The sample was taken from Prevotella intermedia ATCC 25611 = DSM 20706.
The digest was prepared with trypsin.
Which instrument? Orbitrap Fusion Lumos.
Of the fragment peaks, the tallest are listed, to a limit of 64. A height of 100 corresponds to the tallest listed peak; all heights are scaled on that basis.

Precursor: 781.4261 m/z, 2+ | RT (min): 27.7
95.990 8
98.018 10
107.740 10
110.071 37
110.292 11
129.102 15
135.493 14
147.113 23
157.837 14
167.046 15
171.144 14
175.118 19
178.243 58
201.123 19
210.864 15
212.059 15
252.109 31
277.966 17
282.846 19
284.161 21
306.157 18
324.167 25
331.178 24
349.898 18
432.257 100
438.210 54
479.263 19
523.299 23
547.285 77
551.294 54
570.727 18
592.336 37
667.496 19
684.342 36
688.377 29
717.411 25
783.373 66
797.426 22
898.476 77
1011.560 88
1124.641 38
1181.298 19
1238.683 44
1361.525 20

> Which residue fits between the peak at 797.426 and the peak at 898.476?
The step is 101.050; threonine (T) has residue mass 101.048 and matches it.

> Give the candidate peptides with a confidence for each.
VSHNIITLHN[Deamidated]GVTR
Conf.: 99%

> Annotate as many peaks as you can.
110.071 = imm(H); 175.118 = y1; 201.123 = int(VT); 252.109 = int(HN); 306.157 = b3-H2O; 324.167 = b3; 432.257 = y4; 438.210 = b4; 523.299 = a5; 547.285 = y5; 551.294 = b5; 684.342 = y6; 688.377 = y12^2+; 797.426 = y7; 898.476 = y8; 1011.560 = y9; 1124.641 = y10; 1238.683 = y11

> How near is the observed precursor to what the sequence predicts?
With a calculated m/z of 781.4259, the error comes to +0.3 ppm.

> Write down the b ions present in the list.
b3, b4 and b5.

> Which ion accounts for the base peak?
m/z 432.257 is y4: the last 4 residues (GVTR), charge 1+.